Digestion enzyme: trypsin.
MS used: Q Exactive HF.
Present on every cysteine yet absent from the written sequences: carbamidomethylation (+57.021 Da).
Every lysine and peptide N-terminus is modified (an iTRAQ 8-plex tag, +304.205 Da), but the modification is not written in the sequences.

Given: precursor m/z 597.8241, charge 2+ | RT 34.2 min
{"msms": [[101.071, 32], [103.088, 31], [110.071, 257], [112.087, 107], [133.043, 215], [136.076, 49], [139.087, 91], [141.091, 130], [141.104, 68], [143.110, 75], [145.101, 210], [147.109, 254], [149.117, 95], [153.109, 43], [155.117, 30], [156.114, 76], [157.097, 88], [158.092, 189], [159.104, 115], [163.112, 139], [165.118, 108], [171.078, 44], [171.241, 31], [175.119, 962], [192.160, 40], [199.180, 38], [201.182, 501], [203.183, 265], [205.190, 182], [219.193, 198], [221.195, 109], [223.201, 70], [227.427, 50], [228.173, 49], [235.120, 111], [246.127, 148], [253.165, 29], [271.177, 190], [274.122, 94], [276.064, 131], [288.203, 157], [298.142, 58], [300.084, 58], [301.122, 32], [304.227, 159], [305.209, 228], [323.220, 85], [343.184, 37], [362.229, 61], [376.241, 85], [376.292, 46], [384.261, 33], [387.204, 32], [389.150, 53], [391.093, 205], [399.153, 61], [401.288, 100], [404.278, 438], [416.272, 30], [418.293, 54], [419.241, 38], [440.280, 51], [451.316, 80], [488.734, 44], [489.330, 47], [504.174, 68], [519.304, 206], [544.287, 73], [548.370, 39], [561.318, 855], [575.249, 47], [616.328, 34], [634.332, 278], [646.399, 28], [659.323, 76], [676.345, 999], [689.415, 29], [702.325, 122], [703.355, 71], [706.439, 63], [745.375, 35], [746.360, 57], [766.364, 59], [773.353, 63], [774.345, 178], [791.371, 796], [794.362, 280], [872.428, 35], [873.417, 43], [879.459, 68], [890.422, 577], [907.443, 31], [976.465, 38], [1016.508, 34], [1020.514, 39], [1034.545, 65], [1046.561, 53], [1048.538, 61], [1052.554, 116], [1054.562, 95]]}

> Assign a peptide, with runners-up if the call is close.
VN(+0.98)DCILR
Certainty: 99%

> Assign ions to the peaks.
112.087 = imm(R-NH3); 133.043 = imm(C(cam)); 158.092 = y(1)-NH3; 175.119 = y(1); 246.127 = internal CI-CO; 271.177 = y(2)-NH3; 274.122 = internal CI; 276.064 = internal DC; 288.203 = y(2); 305.209 = whole tag; 376.292 = a(1); 384.261 = y(3)-NH3; 387.204 = internal CIL; 389.150 = internal DCI; 391.093 = internal N(+0.98)DC; 401.288 = y(3); 404.278 = b(1); 504.174 = internal N(+0.98)DCI; 519.304 = b(2); 544.287 = y(4)-NH3; 561.318 = y(4); 616.328 = b(3)-H2O; 634.332 = b(3); 659.323 = y(5)-NH3; 676.345 = y(5); 766.364 = a(4); 773.353 = y(6)-H2O; 774.345 = y(6)-NH3; 791.371 = y(6); 794.362 = b(4); 890.422 = b(5)-NH3; 907.443 = b(5); 1020.514 = b(6)

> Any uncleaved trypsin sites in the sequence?
No site was missed.

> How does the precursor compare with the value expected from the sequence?
Theoretical m/z 597.8263; mass error -3.7 ppm.